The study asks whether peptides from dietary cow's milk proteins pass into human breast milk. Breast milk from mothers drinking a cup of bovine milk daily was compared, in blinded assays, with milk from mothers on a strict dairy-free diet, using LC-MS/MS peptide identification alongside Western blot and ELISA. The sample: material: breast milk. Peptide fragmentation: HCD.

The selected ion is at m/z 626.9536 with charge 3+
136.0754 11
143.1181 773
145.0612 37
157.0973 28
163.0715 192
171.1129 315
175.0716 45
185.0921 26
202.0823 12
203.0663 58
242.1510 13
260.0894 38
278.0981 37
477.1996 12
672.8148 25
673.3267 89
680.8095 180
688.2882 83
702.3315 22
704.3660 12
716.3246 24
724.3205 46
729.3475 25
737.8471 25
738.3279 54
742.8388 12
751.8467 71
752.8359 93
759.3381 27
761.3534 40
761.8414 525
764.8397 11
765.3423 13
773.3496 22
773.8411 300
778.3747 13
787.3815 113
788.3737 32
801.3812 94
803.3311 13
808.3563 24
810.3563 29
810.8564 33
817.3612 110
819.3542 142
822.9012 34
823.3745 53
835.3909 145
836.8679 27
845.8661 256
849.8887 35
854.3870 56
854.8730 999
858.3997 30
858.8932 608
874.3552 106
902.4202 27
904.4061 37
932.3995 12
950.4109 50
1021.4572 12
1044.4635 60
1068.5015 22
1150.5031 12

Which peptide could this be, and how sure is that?
1. AVADTRDQ[+0.9840]ADGSRASVDSG, probability 99%

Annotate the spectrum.
163.0715 → y2+
278.0981 → y3+
778.3747 → y8+
835.3909 → y9+
950.4109 → y10+
1021.4572 → y11+
1150.5031 → y12+
761.8414 → y15++
819.3542 → y16++
854.8730 → y17++
904.4061 → y18++
171.1129 → b2+
242.1510 → b3+
729.3475 → b7+
858.3997 → b8+
1044.4635 → b10+
672.8148 → b13++
751.8467 → b15++
801.3812 → b16++
858.8932 → b17++
902.4202 → b18++
145.0612 → y2-H2O+
260.0894 → y3-H2O+
673.3267 → y7-H2O+
761.3534 → y8-NH3+
932.3995 → y10-H2O+
752.8359 → y15-H2O++
810.3563 → y16-H2O++
845.8661 → y17-H2O++
742.8388 → b15-H2O++
849.8887 → b17-H2O++
143.1181 → a2+
175.0716 → int. DS-CO
203.0663 → int. DS
810.8564 → y16-H2O++ M+1

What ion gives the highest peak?
m/z 854.8730: y17++, the last 17 residues (ADTRDQADGSRASVDSG), charge 2+.

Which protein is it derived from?
Polymeric immunoglobulin receptor (PIGR, P01833), residues 610 to 628.

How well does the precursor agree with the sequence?
A theoretical m/z of 626.9523 puts the error at +2.0 ppm.